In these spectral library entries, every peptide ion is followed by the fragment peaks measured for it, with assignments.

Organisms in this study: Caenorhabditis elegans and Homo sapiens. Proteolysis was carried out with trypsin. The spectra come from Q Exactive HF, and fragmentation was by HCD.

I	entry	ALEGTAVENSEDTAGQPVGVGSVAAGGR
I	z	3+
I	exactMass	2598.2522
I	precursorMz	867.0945
m/z (Th);Relative intensity;Ion
185.128;14;b2
185.165;8;
189.087;9;
197.128;23;
199.072;26;
199.107;8;
200.103;9;internal-AAG
201.087;75;
201.121;10;
210.051;10;
217.081;18;
242.152;8;
254.150;18;internal-PVG
268.165;25;
270.109;22;internal-EGT-18
270.181;38;
286.103;16;
286.150;8;
288.118;16;internal-EGT
289.163;9;y3
296.161;52;b3-18
303.177;43;
304.114;11;
325.224;9;
328.114;10;
341.146;9;
341.218;17;
360.197;9;y4
397.134;7;
397.207;9;
404.228;10;
415.146;9;
416.262;21;
425.202;57;
431.235;10;y5
453.727;8;
494.226;14;
512.235;23;
513.790;23;y12^2
525.267;9;b6-18
530.223;7;
530.304;38;y6
543.277;9;b6
617.334;12;y7
623.267;18;
642.353;8;b7
658.361;31;
674.362;56;y8
687.817;10;
692.294;9;
700.341;18;
710.300;14;
728.303;8;
729.399;9;
732.340;21;
741.390;19;
749.880;7;y17^2
773.412;8;y9
781.372;7;
781.873;12;
788.381;7;
793.390;9;
804.379;7;
805.395;30;y18-18^2
830.450;70;y10
831.439;18;
834.929;29;
835.414;13;
839.391;7;
842.449;70;
858.410;7;
889.421;11;
906.450;84;
929.508;17;y11
930.464;10;
937.481;14;
941.502;17;
1005.507;18;
1010.499;8;
1026.571;100;y12
1028.551;42;
1052.500;13;
1053.527;10;
1075.505;9;
1092.550;55;
1100.515;7;
1117.511;12;
1157.577;18;
1199.563;15;y26-17^2
1211.637;9;y14
1221.578;14;
1244.613;18;
1263.566;12;
1264.570;17;
1290.615;8;
1308.605;17;
1327.638;8;
1392.631;11;
1399.664;11;
1462.674;9;
Estimated probability: 99%

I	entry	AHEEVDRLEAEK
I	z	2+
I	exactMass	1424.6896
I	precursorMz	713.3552
m/z (Th);Relative intensity;Ion
110.072;13;immonium H
114.056;3;
116.082;3;
128.071;3;
129.067;3;
129.103;18;y1-18
130.087;12;y1-17
132.067;4;
135.932;3;
136.063;8;
136.076;100;
143.082;8;
147.113;23;y1
159.077;5;
165.114;3;
166.061;8;
173.091;6;
173.129;5;
175.072;3;
175.120;21;
181.108;11;a2
185.056;4;
185.092;5;
187.074;3;
192.077;10;
201.125;4;
202.083;7;
203.067;10;
203.103;19;
209.104;44;b2
210.041;5;
210.062;7;
214.119;7;
226.120;3;
231.098;18;
235.145;9;
240.134;7;
258.144;5;y2-18
276.102;3;
276.157;4;y2
303.178;7;
320.128;6;
338.145;11;b3
339.125;3;
347.193;3;y3
348.119;44;
366.129;24;
378.132;5;
452.211;4;
465.204;5;
467.186;5;b4
501.255;6;
519.256;10;
575.777;5;b10^2
586.292;5;
589.338;4;
601.345;6;
604.773;4;
618.322;10;
626.816;5;
640.303;5;b11^2
649.318;3;
658.989;6;
677.835;17;y11^2
681.294;4;b6
683.815;7;
695.353;9;
695.840;4;
718.386;4;
719.371;6;
730.380;7;
745.418;5;y6
774.380;4;
846.395;4;
882.429;11;
890.438;22;
902.436;40;
959.513;7;y8
960.481;12;
989.497;10;
1001.501;12;
1057.876;4;
1088.544;9;y9
1089.507;5;
1112.520;4;
1217.605;21;y10
1279.575;6;b11
Estimated probability: 99%